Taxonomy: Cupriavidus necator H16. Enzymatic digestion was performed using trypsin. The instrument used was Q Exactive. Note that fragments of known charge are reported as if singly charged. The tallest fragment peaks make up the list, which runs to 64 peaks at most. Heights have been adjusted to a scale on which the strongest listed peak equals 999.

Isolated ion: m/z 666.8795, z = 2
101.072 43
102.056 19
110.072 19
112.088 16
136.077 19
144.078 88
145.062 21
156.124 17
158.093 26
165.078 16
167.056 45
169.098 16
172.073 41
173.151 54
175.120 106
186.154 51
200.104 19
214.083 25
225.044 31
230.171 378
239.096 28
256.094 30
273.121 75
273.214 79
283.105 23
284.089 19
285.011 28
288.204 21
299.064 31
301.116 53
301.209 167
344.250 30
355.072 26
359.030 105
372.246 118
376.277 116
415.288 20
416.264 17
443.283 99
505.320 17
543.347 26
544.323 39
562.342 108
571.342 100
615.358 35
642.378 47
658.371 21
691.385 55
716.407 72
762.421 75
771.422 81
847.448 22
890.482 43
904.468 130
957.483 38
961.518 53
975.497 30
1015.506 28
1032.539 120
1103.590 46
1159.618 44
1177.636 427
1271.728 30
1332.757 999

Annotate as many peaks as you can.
{"376.28": "y1+ +K[TMT6plex]", "505.32": "y2+ +E", "562.34": "y3+ +G", "691.39": "y4+ +E", "762.42": "y5+ +A", "890.48": "y6+ +Q", "961.52": "y7+ +A", "301.21": "b1+ +[TMT6plex]-A", "372.25": "b2+ +A", "443.28": "b3+ +A", "571.34": "b4+ +Q", "642.38": "b5+ +A", "771.42": "b6+ +E", "957.48": "b8+ +GE", "273.21": "a1+", "344.25": "a2+", "415.29": "a3+", "543.35": "a4+", "658.37": "precursor-NH3++", "1332.76": "precursor+", "101.07": "Q immonium", "102.06": "E immonium", "230.17": "whole tag"}

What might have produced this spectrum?
[TMT6plex]-AAAQAEGEK[TMT6plex] (prob. 99%)